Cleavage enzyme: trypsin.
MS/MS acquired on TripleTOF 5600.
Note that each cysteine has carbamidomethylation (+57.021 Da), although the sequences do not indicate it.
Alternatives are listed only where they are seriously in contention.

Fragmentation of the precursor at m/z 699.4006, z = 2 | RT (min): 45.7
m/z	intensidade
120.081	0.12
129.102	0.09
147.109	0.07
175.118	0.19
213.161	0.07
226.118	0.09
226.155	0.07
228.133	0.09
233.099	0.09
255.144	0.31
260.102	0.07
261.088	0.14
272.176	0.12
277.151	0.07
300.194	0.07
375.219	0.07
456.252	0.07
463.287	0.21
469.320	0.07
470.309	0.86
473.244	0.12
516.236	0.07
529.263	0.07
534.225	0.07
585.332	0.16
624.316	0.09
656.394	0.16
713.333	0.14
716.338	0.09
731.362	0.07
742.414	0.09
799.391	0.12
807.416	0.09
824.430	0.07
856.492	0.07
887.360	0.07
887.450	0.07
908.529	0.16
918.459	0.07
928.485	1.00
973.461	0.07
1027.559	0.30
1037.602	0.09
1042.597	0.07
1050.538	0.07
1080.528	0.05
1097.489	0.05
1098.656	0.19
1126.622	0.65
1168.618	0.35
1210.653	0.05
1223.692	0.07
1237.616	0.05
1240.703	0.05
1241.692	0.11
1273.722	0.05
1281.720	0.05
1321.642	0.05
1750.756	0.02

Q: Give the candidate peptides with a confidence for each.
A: VIMELRADVVPR - 0.99

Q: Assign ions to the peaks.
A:
175.118  y1+
213.161  b2+
255.144  y2-NH3+
261.088  int(ME)
272.176  y2+
463.287  y8++
470.309  y4+
473.244  b4+
585.332  y5+
742.414  b6+
908.529  y8-NH3+
928.485  b8+
1027.559  b9+
1126.622  b10+
1168.618  y10-NH3+
1223.692  b11+
1281.720  y11-NH3+

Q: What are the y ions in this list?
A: y1, y2, y4, y5 and y8.